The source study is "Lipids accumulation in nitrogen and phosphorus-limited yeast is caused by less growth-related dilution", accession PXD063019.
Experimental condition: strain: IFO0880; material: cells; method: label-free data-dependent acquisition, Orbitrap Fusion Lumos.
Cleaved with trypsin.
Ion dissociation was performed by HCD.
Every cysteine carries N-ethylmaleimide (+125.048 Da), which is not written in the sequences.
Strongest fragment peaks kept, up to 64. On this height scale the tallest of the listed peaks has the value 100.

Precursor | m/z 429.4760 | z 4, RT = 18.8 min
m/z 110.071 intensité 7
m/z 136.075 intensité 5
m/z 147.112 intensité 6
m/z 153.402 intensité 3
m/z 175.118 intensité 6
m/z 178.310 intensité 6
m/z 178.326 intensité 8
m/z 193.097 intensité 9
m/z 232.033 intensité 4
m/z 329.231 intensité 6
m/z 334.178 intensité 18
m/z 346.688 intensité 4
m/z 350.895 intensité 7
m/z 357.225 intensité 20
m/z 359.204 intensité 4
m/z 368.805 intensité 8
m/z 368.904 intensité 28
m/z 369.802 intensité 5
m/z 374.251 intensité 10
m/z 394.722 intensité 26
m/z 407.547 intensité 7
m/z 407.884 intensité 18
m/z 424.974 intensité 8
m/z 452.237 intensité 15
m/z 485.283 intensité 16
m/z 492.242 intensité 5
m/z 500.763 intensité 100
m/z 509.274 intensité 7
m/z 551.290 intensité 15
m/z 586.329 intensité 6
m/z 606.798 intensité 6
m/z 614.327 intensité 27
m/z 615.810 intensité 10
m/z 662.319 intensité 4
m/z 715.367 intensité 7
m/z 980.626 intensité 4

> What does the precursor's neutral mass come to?
M = (m/z − 1.00728) × 4 = 1713.875 Da.

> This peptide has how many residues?
The peptide is 15 residues long.

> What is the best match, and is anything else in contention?
RSLQETPDTTRAPSR
Estimated confidence: firm, 99%
Close rivals: n/a

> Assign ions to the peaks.
y1 = 175.118, a3 = 329.231, y9 3+ = 334.178, b3 = 357.225, y3 = 359.204, y7 2+ = 394.722, prec-H2O 4+ = 424.974, y8 2+ = 452.237, b4 = 485.283, y9 2+ = 500.763, y10 2+ = 551.290, a5 = 586.329, y11-H2O 2+ = 606.798, b5 = 614.327, y11 2+ = 615.810, b6 = 715.367